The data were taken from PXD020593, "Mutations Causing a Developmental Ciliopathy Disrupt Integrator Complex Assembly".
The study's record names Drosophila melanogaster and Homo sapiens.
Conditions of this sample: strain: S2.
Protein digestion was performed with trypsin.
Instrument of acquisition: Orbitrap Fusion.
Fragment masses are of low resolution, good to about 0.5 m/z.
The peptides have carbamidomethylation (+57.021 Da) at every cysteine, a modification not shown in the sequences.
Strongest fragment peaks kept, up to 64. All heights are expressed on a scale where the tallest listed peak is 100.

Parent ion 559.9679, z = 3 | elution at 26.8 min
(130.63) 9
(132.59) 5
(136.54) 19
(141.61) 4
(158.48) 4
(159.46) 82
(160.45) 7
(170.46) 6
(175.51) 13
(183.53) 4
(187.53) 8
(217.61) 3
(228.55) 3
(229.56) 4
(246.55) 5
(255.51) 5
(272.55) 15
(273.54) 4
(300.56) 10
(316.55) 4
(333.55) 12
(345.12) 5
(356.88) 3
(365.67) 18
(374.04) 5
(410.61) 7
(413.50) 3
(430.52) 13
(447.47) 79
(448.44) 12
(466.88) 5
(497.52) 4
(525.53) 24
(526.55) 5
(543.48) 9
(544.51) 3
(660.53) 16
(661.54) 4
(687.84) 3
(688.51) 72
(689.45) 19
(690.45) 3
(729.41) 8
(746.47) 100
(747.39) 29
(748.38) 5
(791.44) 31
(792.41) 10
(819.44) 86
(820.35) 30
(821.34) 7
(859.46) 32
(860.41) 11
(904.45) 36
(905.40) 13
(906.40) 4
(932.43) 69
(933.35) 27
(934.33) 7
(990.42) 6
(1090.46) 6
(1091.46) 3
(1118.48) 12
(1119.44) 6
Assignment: RPLSAYMLWLNSAR (prob. 0.99)
PTMs: none | Molecular formula: C76H120N22O19S | Intensity explained: 73% | Species: Drosophila melanogaster | Observed mass: 1676.882 Da | Order not fixed by the main ion series: R1-A5, S12-R14
Peaks accounted for:
m/z 746.47: y6
m/z 819.44: b7
m/z 159.46: W immonium
m/z 447.47: y4
m/z 688.51: b6
m/z 932.43: b8
m/z 859.46: y7
m/z 820.35: b7 13C
m/z 747.39: y6 13C
m/z 933.35: b8 13C
m/z 525.53: b5
m/z 689.45: b6 13C
m/z 660.53: a6
m/z 430.52: y7++
m/z 175.51: y1 or b3-H2O++
m/z 1118.48: b9
m/z 333.55: y3
m/z 448.44: y4 13C
m/z 860.41: y7 13C
m/z 543.48: y5-NH3
m/z 729.41: y6-NH3
m/z 1119.44: b9 13C
m/z 990.42: y8
m/z 374.04: y6++
m/z 526.55: b5 13C
m/z 466.88: b8++
m/z 544.51: y5-NH3 13C